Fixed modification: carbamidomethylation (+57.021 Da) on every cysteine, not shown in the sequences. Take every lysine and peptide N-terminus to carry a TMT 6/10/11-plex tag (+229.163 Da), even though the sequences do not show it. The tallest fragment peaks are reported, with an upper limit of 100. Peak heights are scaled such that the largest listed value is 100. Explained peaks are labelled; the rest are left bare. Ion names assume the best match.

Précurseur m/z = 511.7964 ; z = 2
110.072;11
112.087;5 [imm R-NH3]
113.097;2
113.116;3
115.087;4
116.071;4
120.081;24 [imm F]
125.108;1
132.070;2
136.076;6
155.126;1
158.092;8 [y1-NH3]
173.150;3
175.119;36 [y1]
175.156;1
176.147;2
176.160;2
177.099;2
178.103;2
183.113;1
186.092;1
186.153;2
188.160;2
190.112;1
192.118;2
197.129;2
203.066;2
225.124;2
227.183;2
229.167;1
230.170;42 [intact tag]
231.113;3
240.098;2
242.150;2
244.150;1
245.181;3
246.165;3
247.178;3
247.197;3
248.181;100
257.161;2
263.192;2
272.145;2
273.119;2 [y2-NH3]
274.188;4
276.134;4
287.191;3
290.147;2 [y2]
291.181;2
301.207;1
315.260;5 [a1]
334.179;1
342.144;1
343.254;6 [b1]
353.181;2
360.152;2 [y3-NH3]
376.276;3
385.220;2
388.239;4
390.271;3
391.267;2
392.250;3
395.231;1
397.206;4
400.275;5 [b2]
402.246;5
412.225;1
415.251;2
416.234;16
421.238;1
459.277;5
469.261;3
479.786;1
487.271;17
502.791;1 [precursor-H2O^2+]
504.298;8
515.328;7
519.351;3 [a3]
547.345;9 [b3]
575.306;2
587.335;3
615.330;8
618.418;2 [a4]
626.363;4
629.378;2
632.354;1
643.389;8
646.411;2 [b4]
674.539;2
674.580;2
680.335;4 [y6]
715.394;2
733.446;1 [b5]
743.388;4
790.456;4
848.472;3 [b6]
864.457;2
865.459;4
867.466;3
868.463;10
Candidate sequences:
1. LGFVSDR, 99%
Mods: only the fixed ones
Molecular formula: C43[13C]4H76N11[15N]O13
Theoretical neutral mass: 1021.5759 Da
Precursor mass error: +2.3 ppm
Bonds covered: 6 of 6
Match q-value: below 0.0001
Precursor neutral mass: 1021.578 Da
Order taken from the database: none
Likely co-fragmented peptide: GEAQQFQLQVR/3 at m/z 511.62, with y2 274.188, y3 402.246, b2 416.234, b3 487.271, y4 515.328, b4 615.330, y5 643.389, b5 743.388, y6 790.456

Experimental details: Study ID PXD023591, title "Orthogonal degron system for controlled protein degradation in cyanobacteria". Sampled organism(s): Synechococcus elongatus PCC 7942 = FACHB-805. Acetone precipitation, TFE-assisted reduction/alkylation, trypsin/LysC digestion, C18 StageTip cleanup, TMT labelling and pooling; nanoLC C18 125-min gradient on Q Exactive HF-X, top-15 HCD DDA. Sample conditions: strain: PCC 7942; method: TMT labelling, nanoLC-MS/MS Q Exactive HF-X, HCD DDA; mixed conditions: uninduced, 2 h induced, 4 h induced degron system (3 replicates each). Proteolytic enzyme: trypsin.